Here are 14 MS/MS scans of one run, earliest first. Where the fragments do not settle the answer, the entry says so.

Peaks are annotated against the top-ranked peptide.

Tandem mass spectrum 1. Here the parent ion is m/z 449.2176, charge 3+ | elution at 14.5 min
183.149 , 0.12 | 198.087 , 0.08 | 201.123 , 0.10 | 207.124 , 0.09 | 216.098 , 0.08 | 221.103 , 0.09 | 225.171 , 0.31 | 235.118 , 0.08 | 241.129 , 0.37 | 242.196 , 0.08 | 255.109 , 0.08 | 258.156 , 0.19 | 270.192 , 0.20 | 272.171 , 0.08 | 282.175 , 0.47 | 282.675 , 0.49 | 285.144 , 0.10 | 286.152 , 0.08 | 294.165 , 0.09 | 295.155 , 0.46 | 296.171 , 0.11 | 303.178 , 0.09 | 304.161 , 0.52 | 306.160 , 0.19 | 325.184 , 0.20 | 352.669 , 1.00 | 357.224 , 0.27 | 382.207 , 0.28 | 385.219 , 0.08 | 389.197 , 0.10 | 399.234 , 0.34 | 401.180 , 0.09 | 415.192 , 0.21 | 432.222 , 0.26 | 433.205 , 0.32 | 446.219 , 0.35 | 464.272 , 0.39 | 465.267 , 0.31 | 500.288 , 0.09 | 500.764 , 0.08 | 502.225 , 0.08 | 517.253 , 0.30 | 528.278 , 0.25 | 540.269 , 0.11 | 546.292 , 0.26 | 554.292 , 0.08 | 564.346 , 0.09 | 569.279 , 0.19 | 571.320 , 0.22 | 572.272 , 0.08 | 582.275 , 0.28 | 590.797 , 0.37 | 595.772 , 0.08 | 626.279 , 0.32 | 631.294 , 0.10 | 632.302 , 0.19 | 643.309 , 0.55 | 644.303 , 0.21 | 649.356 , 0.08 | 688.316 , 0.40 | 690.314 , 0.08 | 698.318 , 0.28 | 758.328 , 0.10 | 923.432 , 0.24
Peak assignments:
| m/z | ion |
|---|---|
| 352.669 | y5(2+) |
| 304.161 | y2 |
| 295.155 | y4(2+) |
| 399.234 | b3 |
| 433.205 | y3 |
| 382.207 | b3-17 |
| 528.278 | b4 |
| 415.192 | y3-18 |
| 270.192 | b2 |
| 401.180 | y6-17(2+) |
| 286.152 | y2-18 |
| 242.196 | a2 |
| 572.272 | y4-17 |
Leading candidate: RIEENDREER
ID confidence: 90%
PTMs: none
Intensity explained: 28%
Bonds covered: 7 of 9
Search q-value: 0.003
Protein: Paraflagellar rod protein 2C (LMXM_16_1430, E9AQV6)
Position in protein: 433-442
Residues whose order the peaks leave open: R1-I2, E9-R10

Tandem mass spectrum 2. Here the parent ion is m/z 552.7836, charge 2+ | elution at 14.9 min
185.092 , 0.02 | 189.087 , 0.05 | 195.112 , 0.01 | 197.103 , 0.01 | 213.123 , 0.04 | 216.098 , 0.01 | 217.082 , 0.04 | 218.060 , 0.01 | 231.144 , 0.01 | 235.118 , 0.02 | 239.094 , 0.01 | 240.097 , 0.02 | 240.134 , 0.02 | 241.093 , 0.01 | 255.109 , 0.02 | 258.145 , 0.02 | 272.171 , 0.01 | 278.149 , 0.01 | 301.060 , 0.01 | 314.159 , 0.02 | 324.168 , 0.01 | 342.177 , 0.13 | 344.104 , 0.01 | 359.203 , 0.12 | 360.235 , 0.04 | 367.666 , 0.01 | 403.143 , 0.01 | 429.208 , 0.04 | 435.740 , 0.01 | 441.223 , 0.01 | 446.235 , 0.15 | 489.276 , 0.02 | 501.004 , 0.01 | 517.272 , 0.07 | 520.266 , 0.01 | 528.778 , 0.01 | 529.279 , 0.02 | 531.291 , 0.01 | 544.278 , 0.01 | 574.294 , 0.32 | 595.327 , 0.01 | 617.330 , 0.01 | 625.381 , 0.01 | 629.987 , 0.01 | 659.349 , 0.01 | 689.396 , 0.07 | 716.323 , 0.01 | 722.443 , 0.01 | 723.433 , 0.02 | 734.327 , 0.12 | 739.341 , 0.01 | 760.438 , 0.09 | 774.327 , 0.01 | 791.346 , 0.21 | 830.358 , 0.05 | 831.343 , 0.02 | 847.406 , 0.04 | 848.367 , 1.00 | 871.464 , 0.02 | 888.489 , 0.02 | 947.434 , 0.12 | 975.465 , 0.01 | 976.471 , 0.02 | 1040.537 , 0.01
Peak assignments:
| m/z | ion |
|---|---|
| 760.438 | y7 |
| 689.396 | y6 |
| 189.087 | a2 |
| 217.082 | b2 |
| 360.235 | y3 |
| 871.464 | y8-17 |
| 489.276 | y4 |
| 888.489 | y8 |
| 435.740 | y8-18(2+) |
| 544.278 | prec-17(2+) |
Leading candidate: SEQASLEGKR
ID confidence: 75%

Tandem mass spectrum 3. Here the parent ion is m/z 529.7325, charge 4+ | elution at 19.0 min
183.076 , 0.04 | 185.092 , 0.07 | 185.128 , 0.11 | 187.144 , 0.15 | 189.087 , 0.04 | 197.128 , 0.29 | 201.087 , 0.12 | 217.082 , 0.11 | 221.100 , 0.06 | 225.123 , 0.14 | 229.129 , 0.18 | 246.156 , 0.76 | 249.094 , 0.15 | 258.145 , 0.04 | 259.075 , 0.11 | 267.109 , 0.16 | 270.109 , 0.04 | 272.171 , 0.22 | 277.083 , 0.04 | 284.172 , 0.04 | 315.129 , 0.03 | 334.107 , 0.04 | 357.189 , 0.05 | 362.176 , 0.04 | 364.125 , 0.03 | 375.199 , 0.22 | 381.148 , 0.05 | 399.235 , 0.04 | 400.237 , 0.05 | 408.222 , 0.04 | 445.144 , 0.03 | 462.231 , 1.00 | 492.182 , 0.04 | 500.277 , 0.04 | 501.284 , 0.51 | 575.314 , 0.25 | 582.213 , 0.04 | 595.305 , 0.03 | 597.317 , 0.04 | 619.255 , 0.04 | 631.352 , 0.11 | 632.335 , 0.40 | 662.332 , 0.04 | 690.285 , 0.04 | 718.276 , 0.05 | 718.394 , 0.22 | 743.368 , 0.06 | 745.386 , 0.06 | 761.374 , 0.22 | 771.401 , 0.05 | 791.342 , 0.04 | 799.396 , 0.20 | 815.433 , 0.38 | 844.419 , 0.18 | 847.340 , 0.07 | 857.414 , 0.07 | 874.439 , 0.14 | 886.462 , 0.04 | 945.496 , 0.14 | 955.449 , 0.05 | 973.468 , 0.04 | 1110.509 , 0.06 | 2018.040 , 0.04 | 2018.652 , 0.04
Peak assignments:
| m/z | ion |
|---|---|
| 462.231 | y4 |
| 246.156 | y2 |
| 632.335 | y6 |
| 575.314 | y5 |
| 375.199 | y3 |
| 761.374 | y7 |
| 844.419 | y8-64 |
| 229.129 | y2-17 |
| 267.109 | int HE |
| 201.087 | int AE |
| 217.082 | int SE |
| 185.128 | int IA |
| 259.075 | int EM(+15.99)-18 |
| 185.092 | b2-64 |
| 743.368 | y7-18 |
| 357.189 | y3-18 |
| 183.076 | int AE-18 |
| 334.107 | int M(+15.99)EG |
| 277.083 | int EM(+15.99) |
| 362.176 | b3 |
| 189.087 | int SE-28 |
| 258.145 | int GLS |
| 315.129 | int AEN |
Leading candidate: M(+15.99)TIAENHEHEM(+15.99)EGLSEAR
ID confidence: 90%
PTMs: oxidation on M1 and oxidation on M11
Intensity explained: 52%
Bonds covered: 7 of 17
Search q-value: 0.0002
Protein: Uncharacterized protein (LMXM_22_0730, E9AVQ7)
Position in protein: 263-280
Residues whose order the peaks leave open: M1-I3, A4-M11, A17-R18

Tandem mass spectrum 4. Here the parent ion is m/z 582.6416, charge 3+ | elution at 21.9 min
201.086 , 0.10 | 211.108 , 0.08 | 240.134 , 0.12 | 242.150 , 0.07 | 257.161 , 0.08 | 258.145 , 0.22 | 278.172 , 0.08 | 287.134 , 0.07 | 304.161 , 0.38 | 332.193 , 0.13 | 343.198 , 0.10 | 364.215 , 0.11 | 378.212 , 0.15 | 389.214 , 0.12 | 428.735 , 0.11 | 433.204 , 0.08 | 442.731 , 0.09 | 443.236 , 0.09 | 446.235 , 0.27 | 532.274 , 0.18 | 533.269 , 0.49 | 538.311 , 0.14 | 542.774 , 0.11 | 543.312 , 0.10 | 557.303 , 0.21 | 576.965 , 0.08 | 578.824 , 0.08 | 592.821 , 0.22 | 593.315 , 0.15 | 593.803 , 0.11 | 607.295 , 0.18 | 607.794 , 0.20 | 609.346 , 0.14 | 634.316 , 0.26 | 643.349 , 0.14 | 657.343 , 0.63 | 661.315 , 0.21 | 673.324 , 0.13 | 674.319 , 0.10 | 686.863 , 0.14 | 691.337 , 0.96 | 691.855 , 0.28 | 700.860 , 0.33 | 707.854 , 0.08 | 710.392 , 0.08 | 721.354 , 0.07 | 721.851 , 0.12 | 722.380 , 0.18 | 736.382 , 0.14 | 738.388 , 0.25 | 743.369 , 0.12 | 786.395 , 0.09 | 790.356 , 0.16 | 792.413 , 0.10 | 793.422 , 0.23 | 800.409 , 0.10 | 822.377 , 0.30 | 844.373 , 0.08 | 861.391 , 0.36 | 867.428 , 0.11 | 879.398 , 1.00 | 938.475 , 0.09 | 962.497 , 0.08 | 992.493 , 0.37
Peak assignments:
| m/z | ion |
|---|---|
| 657.343 | b12(2+) |
| 861.391 | y9-17 |
| 700.860 | b13(2+) |
| 691.855 | b13-18(2+) |
| 738.388 | b6-17 |
| 592.821 | b11(2+) |
| 258.145 | y2-17 |
| 557.303 | b10(2+) |
| 378.212 | b6(2+) |
| 736.382 | b14(2+) |
| 609.346 | b5-17 |
| 800.409 | b15(2+) |
| 257.161 | y2-18 |
| 576.965 | prec-17(3+) |
| 287.134 | int SAQ |
Leading candidate: LRAREELSSAAESAQK
ID confidence: 90%
PTMs: none
Intensity explained: 27%
Bonds covered: 7 of 15
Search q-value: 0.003
Protein: BRE1 E3 ubiquitin ligase (LMXM_32_0590, E9B3P0)
Position in protein: 101-116
Residues whose order the peaks leave open: L1-E6, L7-A10
Likely also present: TALGMGTSGGNAK [z=2] - y3 332.193, b4 343.198, y4 389.214, y5 446.235, y6 533.269, y7 634.316, y8 691.337, y9 822.377, y10 879.398

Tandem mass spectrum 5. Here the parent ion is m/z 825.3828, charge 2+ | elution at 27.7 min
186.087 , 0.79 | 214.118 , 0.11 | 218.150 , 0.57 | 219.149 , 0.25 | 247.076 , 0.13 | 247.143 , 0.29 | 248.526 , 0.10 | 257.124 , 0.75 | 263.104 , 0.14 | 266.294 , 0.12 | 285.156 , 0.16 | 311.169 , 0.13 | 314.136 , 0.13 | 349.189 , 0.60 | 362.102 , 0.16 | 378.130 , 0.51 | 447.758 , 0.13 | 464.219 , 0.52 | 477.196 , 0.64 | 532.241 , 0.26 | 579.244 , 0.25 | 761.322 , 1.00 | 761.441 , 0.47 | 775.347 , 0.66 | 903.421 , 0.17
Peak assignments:
| m/z | ion |
|---|---|
| 186.087 | b2 |
| 257.124 | b3 |
| 775.347 | y7 |
| 218.150 | y2 |
| 285.156 | int NAV |
| 314.136 | int PSE |
Leading candidate: ANAVEDFKPSEDEAK
ID confidence: 55%

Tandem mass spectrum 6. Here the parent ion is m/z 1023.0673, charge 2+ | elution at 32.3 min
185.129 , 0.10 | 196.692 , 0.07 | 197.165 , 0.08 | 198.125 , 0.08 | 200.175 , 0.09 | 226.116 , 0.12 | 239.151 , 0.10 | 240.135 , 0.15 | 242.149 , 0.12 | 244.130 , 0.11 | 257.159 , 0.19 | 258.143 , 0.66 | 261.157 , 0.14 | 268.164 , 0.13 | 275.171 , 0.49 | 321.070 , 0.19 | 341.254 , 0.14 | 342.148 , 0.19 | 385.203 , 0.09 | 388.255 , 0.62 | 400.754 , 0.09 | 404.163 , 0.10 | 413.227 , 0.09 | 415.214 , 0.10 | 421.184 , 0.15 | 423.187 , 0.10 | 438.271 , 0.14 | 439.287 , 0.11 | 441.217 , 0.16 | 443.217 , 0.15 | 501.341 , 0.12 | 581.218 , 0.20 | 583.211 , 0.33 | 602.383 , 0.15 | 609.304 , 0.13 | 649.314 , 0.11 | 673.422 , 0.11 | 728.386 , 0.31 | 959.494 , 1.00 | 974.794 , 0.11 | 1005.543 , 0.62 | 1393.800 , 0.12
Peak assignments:
| m/z | ion |
|---|---|
| 258.143 | y2-17 |
| 388.255 | y3 |
| 275.171 | y2 |
| 728.386 | b7 |
| 257.159 | y2-18 |
| 602.383 | y5 |
| 341.254 | b3 |
| 438.271 | b4-17 |
| 501.341 | y4 |
| 673.422 | y6 |
| 200.175 | a2 |
Leading candidate: KVLNTGDKVDNSTATLLQK
ID confidence: 90%
PTMs: none
Intensity explained: 36%
Bonds covered: 7 of 18
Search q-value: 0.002
Residues whose order the peaks leave open: K1-L3, N4-D7, K8-T13, Q18-K19

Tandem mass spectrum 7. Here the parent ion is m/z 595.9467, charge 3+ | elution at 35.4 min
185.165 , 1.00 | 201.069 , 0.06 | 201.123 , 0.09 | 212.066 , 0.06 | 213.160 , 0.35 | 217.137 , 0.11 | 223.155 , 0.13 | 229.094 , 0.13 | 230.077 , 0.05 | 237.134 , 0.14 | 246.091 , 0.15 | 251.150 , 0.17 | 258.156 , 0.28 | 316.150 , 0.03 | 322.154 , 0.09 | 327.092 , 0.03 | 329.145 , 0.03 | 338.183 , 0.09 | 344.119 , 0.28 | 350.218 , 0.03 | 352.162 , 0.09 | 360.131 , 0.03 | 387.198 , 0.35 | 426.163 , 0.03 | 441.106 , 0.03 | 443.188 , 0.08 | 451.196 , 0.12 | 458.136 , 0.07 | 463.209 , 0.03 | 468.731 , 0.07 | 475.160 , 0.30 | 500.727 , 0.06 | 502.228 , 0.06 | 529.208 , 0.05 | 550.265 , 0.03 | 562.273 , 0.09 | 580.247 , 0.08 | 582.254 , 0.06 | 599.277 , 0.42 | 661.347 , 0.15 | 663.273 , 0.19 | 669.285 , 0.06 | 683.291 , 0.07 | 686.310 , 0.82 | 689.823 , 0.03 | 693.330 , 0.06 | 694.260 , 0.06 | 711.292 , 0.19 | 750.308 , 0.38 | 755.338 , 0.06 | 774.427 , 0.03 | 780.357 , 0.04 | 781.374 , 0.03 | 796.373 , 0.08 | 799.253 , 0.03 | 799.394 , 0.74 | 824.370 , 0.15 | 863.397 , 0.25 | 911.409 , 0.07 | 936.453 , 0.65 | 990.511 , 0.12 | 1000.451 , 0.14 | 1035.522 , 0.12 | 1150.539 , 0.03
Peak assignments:
| m/z | ion |
|---|---|
| 185.165 | a2 |
| 686.310 | y6-64 |
| 799.394 | y7-64 |
| 936.453 | y8-64 |
| 599.277 | y5-64 |
| 750.308 | y6 |
| 213.160 | b2 |
| 387.198 | y3-64 |
| 475.160 | int MNND |
| 258.156 | y2-64 |
| 344.119 | int NND |
| 863.397 | y7 |
| 663.273 | y5 |
| 1000.451 | y8 |
| 1035.522 | y9-64 |
| 451.196 | y3 |
| 562.273 | b10(2+) |
| 322.154 | y2 |
| 352.162 | int DVH |
| 338.183 | int HLS |
| 443.188 | int NNDV |
| 468.731 | y8-64(2+) |
| 502.228 | y4-64 |
| 500.727 | y8(2+) |
| 350.218 | int VHL |
| 329.145 | int NDV |
| 360.131 | int MNN |
| 550.265 | y9(2+) |
Leading candidate: VLMNNDVHLSPDEM(+15.99)R
ID confidence: 99%
PTMs: oxidation on M14
Intensity explained: 72%
Bonds covered: 8 of 14
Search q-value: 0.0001
Protein: EF-hand domain-containing protein (LMXM_11_0810, E9ANM5)
Position in protein: 49-63
Residues whose order the peaks leave open: V1-L2, M3-D6, P11-D12, M14-R15

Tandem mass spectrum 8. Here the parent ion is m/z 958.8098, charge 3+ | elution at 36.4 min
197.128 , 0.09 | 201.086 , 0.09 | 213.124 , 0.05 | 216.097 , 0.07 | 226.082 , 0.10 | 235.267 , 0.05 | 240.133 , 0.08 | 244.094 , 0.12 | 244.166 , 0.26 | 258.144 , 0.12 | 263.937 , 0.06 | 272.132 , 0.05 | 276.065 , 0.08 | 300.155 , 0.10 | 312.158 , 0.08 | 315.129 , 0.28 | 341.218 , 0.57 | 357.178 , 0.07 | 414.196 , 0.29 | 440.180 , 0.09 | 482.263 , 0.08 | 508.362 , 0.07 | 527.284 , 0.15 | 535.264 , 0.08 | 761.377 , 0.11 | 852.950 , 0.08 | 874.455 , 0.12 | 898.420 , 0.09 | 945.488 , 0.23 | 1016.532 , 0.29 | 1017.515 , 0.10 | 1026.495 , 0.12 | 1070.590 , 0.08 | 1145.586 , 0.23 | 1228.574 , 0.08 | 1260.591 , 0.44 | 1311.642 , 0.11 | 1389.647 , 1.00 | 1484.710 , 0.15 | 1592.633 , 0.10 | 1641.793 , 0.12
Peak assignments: -
Leading candidate: no confident match
Some peaks fit a peptide that may have been co-isolated: VAENIEDEAALRAEEEK [z=2] - b3 300.155, b4 414.196, b5 527.284, y6 761.377, y9 1016.532, y10 1145.586, y12 1389.647

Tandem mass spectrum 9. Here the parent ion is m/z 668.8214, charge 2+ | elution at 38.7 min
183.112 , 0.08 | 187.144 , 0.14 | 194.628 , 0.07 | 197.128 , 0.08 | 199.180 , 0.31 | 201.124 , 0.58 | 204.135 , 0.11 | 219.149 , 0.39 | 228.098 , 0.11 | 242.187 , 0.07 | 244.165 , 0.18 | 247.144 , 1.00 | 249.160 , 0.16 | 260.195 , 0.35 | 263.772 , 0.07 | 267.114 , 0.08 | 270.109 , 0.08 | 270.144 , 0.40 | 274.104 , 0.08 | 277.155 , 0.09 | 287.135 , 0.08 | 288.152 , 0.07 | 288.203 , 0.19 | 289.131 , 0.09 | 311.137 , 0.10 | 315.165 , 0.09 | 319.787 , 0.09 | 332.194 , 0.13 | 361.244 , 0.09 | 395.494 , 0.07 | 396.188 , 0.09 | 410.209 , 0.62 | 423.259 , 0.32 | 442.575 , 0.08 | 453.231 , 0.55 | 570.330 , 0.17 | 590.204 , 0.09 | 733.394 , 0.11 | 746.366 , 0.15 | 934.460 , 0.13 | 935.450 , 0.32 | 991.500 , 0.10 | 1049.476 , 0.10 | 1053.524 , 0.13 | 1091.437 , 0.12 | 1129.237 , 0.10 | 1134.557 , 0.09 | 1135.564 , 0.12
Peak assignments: -
Leading candidate: not identified

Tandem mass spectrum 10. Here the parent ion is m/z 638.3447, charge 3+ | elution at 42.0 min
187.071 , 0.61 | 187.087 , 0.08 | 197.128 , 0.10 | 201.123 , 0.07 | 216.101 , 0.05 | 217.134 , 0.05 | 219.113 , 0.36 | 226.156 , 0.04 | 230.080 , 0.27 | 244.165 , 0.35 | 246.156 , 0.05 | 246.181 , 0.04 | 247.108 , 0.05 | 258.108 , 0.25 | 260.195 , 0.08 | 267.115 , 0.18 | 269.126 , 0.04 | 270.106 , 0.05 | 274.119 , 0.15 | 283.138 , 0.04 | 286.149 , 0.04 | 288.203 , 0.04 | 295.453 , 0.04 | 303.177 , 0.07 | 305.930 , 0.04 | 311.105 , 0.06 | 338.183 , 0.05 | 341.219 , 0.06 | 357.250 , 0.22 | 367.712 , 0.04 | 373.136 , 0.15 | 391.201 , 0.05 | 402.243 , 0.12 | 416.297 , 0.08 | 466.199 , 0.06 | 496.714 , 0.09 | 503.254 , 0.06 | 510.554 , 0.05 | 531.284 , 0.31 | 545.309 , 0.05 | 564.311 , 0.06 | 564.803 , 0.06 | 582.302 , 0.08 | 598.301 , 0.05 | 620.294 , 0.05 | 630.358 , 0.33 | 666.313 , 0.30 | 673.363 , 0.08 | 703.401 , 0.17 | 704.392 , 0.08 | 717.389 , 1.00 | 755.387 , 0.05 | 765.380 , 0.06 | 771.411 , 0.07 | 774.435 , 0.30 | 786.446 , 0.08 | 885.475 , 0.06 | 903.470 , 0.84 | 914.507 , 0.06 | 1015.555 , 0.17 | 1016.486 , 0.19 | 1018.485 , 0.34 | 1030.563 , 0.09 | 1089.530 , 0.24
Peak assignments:
| m/z | ion |
|---|---|
| 1015.555 | y9 |
| 673.363 | y6 |
| 786.446 | y7 |
| 914.507 | y8 |
| 391.201 | b7-18(2+) |
| 246.156 | y2 |
| 545.309 | y5 |
Leading candidate: LRDGQQTVTQLQADIAR
ID confidence: 80%

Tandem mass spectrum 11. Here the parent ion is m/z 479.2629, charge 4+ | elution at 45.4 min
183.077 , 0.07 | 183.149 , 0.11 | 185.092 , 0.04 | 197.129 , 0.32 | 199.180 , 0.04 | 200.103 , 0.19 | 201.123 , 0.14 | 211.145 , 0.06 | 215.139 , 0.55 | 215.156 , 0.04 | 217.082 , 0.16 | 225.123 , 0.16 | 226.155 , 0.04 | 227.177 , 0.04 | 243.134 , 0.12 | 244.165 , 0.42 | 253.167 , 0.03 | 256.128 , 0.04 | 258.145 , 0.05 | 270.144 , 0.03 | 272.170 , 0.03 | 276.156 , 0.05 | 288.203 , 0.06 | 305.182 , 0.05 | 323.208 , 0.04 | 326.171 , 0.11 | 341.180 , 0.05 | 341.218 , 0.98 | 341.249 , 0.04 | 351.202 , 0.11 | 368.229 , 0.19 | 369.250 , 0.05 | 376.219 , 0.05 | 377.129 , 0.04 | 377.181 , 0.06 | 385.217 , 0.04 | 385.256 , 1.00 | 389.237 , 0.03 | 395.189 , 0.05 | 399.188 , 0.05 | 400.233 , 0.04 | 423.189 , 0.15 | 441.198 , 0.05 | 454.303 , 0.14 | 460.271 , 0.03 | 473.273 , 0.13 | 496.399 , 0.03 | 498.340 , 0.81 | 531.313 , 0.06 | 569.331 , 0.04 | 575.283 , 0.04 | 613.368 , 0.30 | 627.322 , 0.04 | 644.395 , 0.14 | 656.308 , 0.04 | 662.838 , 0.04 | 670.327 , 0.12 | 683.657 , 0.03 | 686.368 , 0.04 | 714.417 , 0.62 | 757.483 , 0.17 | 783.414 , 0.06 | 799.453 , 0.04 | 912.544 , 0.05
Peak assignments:
| m/z | ion |
|---|---|
| 201.123 | y2-17 |
| 473.273 | y5 |
| 305.182 | y3 |
| 912.544 | b8 |
| 376.219 | y4 |
| 799.453 | b7 |
| 686.368 | b6 |
| 227.177 | b2 |
| 199.180 | a2 |
| 400.233 | b7(2+) |
Leading candidate: LLHQHGLLPSVDMPASAK
ID confidence: 85%
PTMs: none
Intensity explained: 7%
Bonds covered: 7 of 17
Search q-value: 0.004
Protein: U3 small nucleolar RNA-associated protein 6 N-terminal domain-containing protein (LMXM_34_1990, E9B677)
Position in protein: 684-701
Residues whose order the peaks leave open: H3-G6, P9-M13, S16-K18
Likely also present: AQLLAAIEK [z=2] - b2 200.103, y2 276.156, y3 389.237, y5 531.313, y6 644.395, y7 757.483

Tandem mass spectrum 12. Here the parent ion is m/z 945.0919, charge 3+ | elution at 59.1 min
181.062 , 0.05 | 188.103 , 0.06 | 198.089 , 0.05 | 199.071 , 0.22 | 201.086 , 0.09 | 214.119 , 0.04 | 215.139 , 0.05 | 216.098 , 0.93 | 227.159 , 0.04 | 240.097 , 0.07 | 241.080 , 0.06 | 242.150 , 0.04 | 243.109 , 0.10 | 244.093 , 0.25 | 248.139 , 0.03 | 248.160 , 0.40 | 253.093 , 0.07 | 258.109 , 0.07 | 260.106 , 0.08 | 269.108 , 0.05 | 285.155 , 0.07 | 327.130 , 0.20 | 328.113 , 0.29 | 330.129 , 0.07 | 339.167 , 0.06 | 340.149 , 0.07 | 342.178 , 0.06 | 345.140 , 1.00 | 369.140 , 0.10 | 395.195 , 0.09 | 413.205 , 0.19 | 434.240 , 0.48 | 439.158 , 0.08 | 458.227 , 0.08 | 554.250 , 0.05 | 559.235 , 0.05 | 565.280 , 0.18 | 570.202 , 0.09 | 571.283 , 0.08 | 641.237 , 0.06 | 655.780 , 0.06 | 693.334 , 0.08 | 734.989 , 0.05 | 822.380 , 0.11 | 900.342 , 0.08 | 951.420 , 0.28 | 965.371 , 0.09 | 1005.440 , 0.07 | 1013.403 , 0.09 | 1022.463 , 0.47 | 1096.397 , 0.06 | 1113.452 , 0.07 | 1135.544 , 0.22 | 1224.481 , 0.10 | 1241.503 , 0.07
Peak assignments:
| m/z | ion |
|---|---|
| 345.140 | b3 |
| 216.098 | b2 |
| 434.240 | y3 |
| 1022.463 | y8 |
| 248.160 | y2 |
| 328.113 | b3-17 |
| 951.420 | y7 |
| 244.093 | int NE |
| 1135.544 | y9 |
| 199.071 | b2-17 |
| 327.130 | b3-18 |
| 565.280 | y4 |
| 822.380 | y6 |
| 243.109 | int QN |
| 201.086 | int AE |
| 439.158 | int HDGE |
| 458.227 | b4 |
| 693.334 | y5 |
| 260.106 | int MQ |
| 240.097 | int EQ-18 |
| 330.129 | int AEE |
| 258.109 | int EQ |
| 253.093 | int HD |
| 1005.440 | y8-17 |
| 285.155 | int NVA |
| 188.103 | a2 |
| 342.178 | int QNV |
| 198.089 | b2-18 |
| 269.108 | int MH |
| 242.150 | int IQ |
| 214.119 | int NV |
Leading candidate: TNEIQNVAMHDGEMQIAEEQMWTK
ID confidence: 90%
PTMs: none
Intensity explained: 78%
Bonds covered: 11 of 23
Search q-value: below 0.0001
Residues whose order the peaks leave open: T1-N2, Q5-Q15, T23-K24

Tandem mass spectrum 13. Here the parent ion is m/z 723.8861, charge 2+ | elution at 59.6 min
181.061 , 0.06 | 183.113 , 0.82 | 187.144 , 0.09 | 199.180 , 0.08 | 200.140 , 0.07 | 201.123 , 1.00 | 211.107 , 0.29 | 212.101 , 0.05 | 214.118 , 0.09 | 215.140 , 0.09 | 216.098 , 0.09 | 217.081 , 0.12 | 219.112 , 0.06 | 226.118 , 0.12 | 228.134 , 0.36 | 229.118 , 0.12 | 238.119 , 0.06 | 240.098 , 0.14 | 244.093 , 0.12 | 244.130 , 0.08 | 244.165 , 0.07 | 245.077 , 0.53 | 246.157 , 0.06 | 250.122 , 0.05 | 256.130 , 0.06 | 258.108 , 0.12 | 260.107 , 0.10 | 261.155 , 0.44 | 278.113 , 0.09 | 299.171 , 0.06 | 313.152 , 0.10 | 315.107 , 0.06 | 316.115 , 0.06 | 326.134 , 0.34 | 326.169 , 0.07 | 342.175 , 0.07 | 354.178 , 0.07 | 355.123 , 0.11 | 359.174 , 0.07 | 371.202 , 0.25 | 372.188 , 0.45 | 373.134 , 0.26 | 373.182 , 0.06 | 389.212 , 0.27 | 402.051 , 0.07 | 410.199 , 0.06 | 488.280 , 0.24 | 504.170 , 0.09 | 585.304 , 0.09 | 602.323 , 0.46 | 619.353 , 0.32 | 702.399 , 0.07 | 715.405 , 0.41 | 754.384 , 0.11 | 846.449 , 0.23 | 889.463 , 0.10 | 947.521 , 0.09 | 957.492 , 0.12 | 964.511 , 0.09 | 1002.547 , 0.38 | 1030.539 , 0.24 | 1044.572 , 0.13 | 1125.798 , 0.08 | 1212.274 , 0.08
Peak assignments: -
Leading candidate: no confident match
Some peaks fit a peptide that may have been co-isolated: EVDEQMLNVQNK [z=2] - b2 229.118, y2 261.155, y3 389.212, y4 488.280, y5 602.323, y6 715.405, y7 846.449

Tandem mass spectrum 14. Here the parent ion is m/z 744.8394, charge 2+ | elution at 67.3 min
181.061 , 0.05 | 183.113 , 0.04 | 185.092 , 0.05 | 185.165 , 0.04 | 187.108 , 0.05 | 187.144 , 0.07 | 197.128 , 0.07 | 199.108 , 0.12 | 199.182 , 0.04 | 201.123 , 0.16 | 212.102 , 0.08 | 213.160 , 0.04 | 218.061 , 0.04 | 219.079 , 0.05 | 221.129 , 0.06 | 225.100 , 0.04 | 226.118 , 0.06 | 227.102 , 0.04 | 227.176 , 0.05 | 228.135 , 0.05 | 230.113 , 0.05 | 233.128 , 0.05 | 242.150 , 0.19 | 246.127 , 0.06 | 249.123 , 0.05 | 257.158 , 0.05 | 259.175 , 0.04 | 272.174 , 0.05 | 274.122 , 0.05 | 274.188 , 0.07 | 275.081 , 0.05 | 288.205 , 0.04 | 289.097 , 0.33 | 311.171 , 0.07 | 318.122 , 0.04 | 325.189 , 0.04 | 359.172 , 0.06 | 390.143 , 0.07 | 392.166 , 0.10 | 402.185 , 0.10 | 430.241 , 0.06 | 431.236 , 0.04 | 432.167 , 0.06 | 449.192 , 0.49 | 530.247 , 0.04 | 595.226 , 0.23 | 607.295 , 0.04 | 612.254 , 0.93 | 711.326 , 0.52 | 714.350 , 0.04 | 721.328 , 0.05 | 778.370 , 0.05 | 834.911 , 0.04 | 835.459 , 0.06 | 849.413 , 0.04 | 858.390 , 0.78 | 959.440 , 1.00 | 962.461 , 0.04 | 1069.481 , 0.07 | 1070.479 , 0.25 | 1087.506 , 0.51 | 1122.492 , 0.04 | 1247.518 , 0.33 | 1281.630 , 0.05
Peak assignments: -
Leading candidate: none found

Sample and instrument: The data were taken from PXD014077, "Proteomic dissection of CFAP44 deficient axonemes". The sample originates from Leishmania mexicana MHOM/GT/2001/U1103. Sample details: strain: MHOM/GT/2001/U1103 Cas9 T7; material: flagellar skeletons (axonemes) of promastigotes; genotype: parental (Cas9 T7); extract: detergent- and salt-insoluble flagellar skeleton fraction. Proteins were digested with trypsin. Fragmentation by HCD; spectra measured on Q Exactive.